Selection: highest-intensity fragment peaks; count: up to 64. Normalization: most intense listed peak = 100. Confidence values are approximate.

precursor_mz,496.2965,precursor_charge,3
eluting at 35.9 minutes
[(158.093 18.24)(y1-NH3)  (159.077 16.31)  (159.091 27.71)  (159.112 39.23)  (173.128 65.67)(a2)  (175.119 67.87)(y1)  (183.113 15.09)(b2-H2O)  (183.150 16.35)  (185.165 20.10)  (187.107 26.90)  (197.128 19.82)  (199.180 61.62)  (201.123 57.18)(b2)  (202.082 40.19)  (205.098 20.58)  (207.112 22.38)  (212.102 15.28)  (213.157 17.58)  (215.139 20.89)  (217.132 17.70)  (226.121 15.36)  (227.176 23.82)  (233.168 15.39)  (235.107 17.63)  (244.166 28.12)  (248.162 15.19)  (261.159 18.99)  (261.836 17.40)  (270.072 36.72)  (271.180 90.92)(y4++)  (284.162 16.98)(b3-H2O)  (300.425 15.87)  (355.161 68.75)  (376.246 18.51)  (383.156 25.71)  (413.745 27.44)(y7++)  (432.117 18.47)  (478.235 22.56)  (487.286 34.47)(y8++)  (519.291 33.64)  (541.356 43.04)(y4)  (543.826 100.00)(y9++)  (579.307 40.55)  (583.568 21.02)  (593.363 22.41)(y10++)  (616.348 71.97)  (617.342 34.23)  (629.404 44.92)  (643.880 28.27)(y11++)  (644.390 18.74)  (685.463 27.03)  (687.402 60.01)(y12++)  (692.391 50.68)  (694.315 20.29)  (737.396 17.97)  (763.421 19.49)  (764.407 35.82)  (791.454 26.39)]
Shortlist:
1) ISTVLFAVDIRPR, 0.99
PTMs: none
Formula: C68H115N19O18
Cleavages seen: 8 of 12
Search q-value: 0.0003
Measured neutral mass: 1485.868 Da

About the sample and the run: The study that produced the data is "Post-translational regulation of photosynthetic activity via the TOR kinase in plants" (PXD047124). The sample is from Nicotiana benthamiana. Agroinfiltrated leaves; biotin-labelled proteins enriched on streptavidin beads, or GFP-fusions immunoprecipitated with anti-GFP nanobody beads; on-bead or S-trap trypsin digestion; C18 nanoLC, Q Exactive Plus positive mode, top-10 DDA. Sample details: material: leaf; treatment: biotin labelling; time: 30 min; extract: streptavidin enrichment of biotinylated proteins. Proteins were cut into peptides with trypsin. Precursors were fragmented using HCD.